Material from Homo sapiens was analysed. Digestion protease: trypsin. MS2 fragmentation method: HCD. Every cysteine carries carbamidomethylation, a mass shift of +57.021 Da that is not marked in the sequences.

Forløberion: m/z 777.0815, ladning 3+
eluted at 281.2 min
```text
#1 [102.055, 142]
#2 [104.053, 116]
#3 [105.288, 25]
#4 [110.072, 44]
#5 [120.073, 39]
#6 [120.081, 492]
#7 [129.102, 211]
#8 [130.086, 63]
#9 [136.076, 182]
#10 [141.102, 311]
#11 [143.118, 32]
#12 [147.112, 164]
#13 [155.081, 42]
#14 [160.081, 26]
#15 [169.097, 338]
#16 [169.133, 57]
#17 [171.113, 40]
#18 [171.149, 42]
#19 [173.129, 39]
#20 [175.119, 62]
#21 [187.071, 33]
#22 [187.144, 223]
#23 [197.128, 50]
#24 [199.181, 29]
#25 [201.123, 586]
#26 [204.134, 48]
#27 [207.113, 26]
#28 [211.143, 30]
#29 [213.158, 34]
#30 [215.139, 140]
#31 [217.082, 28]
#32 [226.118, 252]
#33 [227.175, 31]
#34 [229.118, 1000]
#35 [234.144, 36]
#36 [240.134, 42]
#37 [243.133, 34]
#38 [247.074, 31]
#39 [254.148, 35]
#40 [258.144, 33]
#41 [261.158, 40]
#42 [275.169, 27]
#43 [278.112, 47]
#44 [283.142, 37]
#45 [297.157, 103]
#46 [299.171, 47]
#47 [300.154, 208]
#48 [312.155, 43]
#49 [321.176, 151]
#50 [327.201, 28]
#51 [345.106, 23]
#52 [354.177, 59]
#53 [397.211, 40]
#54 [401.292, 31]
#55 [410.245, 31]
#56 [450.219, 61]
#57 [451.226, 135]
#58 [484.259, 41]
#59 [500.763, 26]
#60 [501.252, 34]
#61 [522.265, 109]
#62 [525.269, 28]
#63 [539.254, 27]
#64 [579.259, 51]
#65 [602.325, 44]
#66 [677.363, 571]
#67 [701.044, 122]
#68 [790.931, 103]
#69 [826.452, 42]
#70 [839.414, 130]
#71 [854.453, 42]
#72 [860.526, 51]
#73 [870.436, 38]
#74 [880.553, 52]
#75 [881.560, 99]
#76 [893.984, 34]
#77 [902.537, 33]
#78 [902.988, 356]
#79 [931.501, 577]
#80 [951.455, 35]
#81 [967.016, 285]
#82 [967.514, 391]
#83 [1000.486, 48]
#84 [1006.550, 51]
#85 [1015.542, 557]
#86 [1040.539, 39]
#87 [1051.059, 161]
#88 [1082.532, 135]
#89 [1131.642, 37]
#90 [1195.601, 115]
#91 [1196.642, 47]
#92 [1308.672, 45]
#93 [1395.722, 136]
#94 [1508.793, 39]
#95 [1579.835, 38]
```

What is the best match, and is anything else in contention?
  VEAPAGPGAALSILDKFLEESSK, very strong, 99%

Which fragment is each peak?
* 102.055 = imm. E
* 120.081 = imm. F
* 129.102 = y1-H2O+
* 130.086 = y1-NH3+
* 141.102 = internal AP-CO
* 147.112 = y1+
* 155.081 = internal GP
* 169.097 = internal AP
* 199.181 = internal IL-CO
* 201.123 = a2+
* 215.139 = internal LE-CO
* 217.082 = internal ES
* 226.118 = internal PAG
* 227.175 = internal IL
* 229.118 = b2+
* 234.144 = y2+
* 240.134 = internal APA
* 243.133 = internal LE
* 261.158 = internal FL
* 297.157 = internal APAG
* 300.154 = b3+
* 321.176 = y3+
* 397.211 = b4+
* 450.219 = y4+
* 451.226 = internal PAGPGA
* 484.259 = y8++
* 525.269 = b6+
* 579.259 = y5+
* 677.363 = y20+++
* 701.044 = y21+++
* 839.414 = y7+
* 854.453 = y16++
* 893.984 = y17-H2O++
* 902.988 = y17++
* 931.501 = y18++
* 967.016 = y19++
* 967.514 = y8+
* 1006.550 = y20-H2O++
* 1015.542 = y20++
* 1051.059 = y21++
* 1082.532 = y9+
* 1395.722 = y12+
* 1579.835 = y14+